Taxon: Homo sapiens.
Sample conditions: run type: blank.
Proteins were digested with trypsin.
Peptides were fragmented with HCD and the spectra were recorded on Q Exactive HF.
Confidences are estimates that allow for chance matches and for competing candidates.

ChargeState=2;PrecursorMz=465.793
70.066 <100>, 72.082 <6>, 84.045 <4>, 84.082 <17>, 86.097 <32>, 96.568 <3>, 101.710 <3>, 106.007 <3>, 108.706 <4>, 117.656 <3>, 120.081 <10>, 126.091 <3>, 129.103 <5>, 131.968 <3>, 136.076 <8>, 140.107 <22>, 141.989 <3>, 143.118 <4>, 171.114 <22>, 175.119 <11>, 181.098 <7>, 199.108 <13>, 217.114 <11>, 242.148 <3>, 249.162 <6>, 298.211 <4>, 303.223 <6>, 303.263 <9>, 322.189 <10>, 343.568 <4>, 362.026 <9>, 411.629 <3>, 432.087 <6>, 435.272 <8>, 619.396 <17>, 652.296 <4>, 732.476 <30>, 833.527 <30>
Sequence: PTLK[+56.0262]IFR [toss-up, 60%] or PTLK[+56.0262]LFR [long shot, 30%]
These differ only by I and L, which have the same mass.
Peaks accounted for, assuming the first:
70.07: immonium P
86.10: immonium L/I
120.08: immonium F
171.11: a2
175.12: y1
181.10: b2-18
199.11: b2
298.21: LK[+56.0262] internal
322.19: y2
435.27: y3
619.40: y4
732.48: y5
833.53: y6